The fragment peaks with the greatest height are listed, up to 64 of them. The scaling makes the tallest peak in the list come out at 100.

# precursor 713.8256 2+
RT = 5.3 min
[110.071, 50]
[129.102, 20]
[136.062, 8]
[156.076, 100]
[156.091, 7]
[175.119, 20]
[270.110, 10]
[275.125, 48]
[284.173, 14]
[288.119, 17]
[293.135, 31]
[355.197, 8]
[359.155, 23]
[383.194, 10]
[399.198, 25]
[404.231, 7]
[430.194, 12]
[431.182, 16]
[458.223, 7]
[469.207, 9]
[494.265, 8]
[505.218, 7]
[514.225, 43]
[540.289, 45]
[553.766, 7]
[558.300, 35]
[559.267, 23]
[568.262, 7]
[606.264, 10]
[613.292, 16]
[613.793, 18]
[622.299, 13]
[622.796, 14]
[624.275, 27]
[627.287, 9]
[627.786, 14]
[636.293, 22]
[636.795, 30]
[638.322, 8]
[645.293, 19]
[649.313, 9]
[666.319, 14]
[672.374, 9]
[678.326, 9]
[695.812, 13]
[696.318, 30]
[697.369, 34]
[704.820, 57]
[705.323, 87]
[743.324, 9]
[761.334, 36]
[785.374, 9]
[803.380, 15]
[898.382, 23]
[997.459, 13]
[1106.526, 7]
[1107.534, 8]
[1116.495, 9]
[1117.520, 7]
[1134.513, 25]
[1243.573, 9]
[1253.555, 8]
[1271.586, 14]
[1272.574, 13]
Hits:
1. EGTIQHHGHHHH (almost certain, 99%)
Chemical formula: C60H83N25O17
Theoretical neutral mass: 1425.6399 Da
Precursor mass error: -2.3 ppm
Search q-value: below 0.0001
Taxon: Akkermansia muciniphila
Stretches of unproven order: E1-T3, I4-H6, G8-H9
Fragment ions: 110.071 immonium H, 156.076 y1, 270.110 b3-H2O, 275.125 y2-H2O, 288.119 b3, 293.135 y2, 383.194 b4-H2O, 430.194 y3, 469.207 int. HHGH, 505.218 y8-NH3^2, 624.275 y5, 627.287 b11-H2O^2, 627.786 b11-H2O^2+i, 636.293 b11^2, 636.795 b11^2+i, 638.322 a6, 666.319 b6, 704.820 precursor-H2O^2, 705.323 precursor-H2O^2+i, 761.334 y6, 785.374 b7-H2O, 803.380 b7, 997.459 b9, 1106.526 a10, 1107.534 a10+i, 1134.513 b10, 1253.555 b11-H2O, 1271.586 b11

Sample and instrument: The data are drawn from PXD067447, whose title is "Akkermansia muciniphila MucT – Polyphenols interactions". Material from Akkermansia muciniphila ATCC BAA-835 was analysed. Conditions of this sample: strain: MucT (ATCC BAA-835); material: cells; medium: basal medium; treatment: vehicle control; time: 12 h. The proteins had been digested by trypsin. Spectra were recorded on Orbitrap Exploris 480 using HCD fragmentation.